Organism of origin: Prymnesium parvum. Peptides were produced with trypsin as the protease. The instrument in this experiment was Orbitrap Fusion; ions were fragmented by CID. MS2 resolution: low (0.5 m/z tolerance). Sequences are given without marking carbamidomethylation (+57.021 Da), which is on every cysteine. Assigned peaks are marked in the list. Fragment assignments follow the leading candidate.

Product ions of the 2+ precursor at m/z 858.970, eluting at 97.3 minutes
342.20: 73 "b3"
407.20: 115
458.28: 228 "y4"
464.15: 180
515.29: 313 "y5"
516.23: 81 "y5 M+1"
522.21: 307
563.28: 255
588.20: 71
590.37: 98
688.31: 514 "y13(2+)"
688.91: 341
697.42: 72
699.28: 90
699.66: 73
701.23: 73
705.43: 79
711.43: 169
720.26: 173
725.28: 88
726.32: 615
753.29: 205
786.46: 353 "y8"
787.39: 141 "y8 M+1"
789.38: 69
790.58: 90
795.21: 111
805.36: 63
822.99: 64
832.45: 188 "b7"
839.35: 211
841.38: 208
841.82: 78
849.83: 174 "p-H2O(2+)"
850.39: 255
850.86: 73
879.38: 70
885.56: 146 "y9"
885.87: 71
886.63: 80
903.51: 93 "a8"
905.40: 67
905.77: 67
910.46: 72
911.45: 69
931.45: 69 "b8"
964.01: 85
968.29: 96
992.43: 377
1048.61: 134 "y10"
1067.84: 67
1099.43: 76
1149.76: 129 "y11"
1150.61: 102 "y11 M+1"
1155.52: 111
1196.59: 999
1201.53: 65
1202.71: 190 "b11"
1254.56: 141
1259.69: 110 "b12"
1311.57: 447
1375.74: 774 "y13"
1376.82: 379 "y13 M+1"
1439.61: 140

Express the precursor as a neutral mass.
Result 1715.925 Da; calc: (m/z − 1.00728) × 2.

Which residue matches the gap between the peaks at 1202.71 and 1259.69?
Difference 56.98, in line with glycine (G) (residue mass 57.02).

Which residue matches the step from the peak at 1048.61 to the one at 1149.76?
Peak-to-peak difference 101.15; matches threonine (T), residue mass 101.05.

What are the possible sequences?
VLEPETYVSALGPTIK [0.99]

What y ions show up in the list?
y4, y5, y8, y9, y10, y11 and y13.